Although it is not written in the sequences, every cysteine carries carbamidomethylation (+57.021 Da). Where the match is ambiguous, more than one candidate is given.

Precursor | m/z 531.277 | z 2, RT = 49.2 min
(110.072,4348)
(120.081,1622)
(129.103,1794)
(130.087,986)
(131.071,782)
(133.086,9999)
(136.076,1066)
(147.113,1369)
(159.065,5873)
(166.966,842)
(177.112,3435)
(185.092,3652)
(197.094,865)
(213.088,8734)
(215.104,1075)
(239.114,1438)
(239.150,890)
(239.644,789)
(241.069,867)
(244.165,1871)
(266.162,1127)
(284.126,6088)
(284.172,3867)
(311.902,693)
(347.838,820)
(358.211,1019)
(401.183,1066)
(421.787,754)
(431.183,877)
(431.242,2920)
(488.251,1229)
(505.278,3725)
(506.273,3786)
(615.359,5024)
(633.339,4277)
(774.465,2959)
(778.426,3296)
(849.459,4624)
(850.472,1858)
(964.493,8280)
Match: PDAYALFHK (99%)
Molecular formula: C51H72N12O13 | Bonds covered: 7 of 8 | From protein: E3 ubiquitin-protein ligase RNF31 (RNF31, Q96EP0) | Position in protein: 775-783 | Precursor neutral mass: 1060.539 Da
Matched peaks:
immonium H: 110.072
immonium F: 120.081
y1-H2O: 129.103
y1-NH3: 130.087
immonium Y: 136.076
y1: 147.113
a2: 185.092
b2: 213.088
y2-H2O: 266.162
b3: 284.126
y2: 284.172
y3: 431.242
y5: 615.359
y6: 778.426
y7: 849.459
y8: 964.493

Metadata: The biological source of the sample is Homo sapiens. Note that fragmentation was by HCD.